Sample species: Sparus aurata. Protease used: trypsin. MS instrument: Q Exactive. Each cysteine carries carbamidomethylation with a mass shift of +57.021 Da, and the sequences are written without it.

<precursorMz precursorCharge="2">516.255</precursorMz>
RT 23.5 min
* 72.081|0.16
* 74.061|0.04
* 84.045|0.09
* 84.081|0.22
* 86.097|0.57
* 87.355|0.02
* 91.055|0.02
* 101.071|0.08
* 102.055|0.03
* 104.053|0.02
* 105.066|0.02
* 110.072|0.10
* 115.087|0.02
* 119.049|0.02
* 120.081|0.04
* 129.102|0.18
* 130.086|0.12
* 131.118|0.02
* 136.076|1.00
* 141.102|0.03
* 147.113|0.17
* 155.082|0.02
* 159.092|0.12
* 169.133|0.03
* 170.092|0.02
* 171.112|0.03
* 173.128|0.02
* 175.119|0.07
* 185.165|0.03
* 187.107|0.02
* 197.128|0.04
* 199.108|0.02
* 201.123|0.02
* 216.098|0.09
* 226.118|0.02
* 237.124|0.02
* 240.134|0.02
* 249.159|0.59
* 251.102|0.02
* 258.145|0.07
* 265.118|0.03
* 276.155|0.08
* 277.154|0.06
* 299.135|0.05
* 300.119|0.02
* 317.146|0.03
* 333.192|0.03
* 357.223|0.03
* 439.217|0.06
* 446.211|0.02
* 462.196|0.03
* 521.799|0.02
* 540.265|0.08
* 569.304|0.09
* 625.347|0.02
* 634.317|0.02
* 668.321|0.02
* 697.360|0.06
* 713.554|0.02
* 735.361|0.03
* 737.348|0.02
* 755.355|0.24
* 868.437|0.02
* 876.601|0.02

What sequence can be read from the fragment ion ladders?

With m/z 516.255 and charge 2+, the precursor has a neutral mass of 1030.495 Da.

Stepping through the y ions from the C-terminus, beginning from water plus a proton (19.018):
y1 147.113: +128.095 = K
y2 276.155: +129.042 = E
y3 439.217: +163.062 = Y
y4 540.265: +101.048 = T
y5 668.321: +128.056 = Q
y6 755.355: +87.034 = S
y7 868.437: +113.082 = L/I
What remains between the final y ion and the whole peptide (MH+)? 163.07 = Y

YISQTYEK is the matched peptide, and its calculated mass is 1030.497 Da. Telling L from I takes more than these masses.

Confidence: very strong, 99%
Annotated peaks: 147.113 -> y1 +K, 276.155 -> y2 +E, 439.217 -> y3 +Y, 540.265 -> y4 +T, 668.321 -> y5 +Q, 755.355 -> y6 +S, 868.437 -> y7 +I, 277.154 -> b2 +YI, 129.102 -> y1-H2O, 130.086 -> y1-NH3, 258.145 -> y2-H2O, 737.348 -> y6-H2O, 249.159 -> a2, 173.128 -> internal IS-CO, 201.123 -> internal IS, 216.098 -> internal SQ, 237.124 -> internal TY-CO, 265.118 -> internal TY, 299.135 -> internal SQT-H2O, 317.146 -> internal SQT, 74.061 -> T immonium, 84.045 -> E-H2O immonium, 84.081 -> K-NH3 immonium, 86.097 -> L/I immonium, 101.071 -> Q immonium, 102.055 -> E immonium, 136.076 -> Y immonium